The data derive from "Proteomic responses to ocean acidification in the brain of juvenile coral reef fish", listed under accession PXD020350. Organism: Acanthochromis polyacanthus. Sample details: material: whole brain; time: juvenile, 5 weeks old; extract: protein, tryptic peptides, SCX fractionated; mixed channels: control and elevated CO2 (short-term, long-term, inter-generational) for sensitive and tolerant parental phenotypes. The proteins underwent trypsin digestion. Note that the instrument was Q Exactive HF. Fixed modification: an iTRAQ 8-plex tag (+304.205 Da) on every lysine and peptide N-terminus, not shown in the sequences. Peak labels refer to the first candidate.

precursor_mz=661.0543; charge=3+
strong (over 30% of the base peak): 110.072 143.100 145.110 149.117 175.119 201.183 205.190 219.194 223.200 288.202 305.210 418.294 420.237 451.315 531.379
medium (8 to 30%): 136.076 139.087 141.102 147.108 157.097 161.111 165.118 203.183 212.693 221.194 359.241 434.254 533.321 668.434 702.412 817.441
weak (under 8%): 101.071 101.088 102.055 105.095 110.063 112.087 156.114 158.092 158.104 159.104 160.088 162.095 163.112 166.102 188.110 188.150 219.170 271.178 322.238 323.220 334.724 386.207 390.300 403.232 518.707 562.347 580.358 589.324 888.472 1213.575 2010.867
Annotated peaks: 175.119 [y1 +R], 288.202 [y2 +L], 359.241 [y3 +A], 589.324 [y5 +TE], 702.412 [y6 +I], 817.441 [y7 +D], 888.472 [y8 +A], 420.237 [b1 +D], 533.321 [b2 +L], 158.092 [y1-17], 271.178 [y2-17], 101.071 [imm. Q], 102.055 [imm. E], 112.087 [imm. R-17], 305.210 [tag ion]
First choice: DLQKADITEALR
Probability: 0.99
Modifications: only the fixed ones
Explained intensity: 21%
Bond coverage: 9 of 11
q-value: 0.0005
Protein match: Neurofilament medium chain a (A0A3Q1HS12)
Organism: Acanthochromis polyacanthus
Measured neutral mass: 1980.141 Da